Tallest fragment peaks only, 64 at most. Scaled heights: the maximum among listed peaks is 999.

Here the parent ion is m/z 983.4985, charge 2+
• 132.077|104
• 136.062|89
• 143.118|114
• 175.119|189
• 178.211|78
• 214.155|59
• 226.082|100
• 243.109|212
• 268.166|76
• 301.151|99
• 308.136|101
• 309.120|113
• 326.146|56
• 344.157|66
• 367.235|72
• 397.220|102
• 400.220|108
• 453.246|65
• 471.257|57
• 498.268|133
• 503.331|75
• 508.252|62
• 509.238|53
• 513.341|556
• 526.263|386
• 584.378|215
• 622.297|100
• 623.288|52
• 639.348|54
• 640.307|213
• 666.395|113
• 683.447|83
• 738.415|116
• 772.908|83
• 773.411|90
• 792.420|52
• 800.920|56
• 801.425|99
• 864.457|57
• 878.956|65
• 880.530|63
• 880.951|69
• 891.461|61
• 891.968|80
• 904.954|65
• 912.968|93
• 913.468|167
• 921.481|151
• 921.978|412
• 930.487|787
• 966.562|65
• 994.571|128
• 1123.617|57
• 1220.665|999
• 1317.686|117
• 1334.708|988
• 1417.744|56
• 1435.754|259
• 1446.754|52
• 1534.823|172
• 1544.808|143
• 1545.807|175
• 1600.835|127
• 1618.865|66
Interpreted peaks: y1 +R 175.119 | y4 +SIK 503.331 | y5 +Y 666.395 | y7 +TI 880.530 | y8 +N 994.571 | y9 +E 1123.617 | y10 +P 1220.665 | y11 +N 1334.708 | y12 +T 1435.754 | y13 +V 1534.823 | y11-NH3 1317.686 | y12-H2O 1417.744
Possible sequences:
1. (ac)-NQM(ox)VTNPENTIYSIKR 90%
Molecular formula: C83H136N24O29S
Explained intensity: 32%
Stretches of unproven order: N1-M3, T10-I11, S13-K15

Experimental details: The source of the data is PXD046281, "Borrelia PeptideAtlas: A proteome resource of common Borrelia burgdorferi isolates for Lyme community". The sample originates from Borreliella burgdorferi.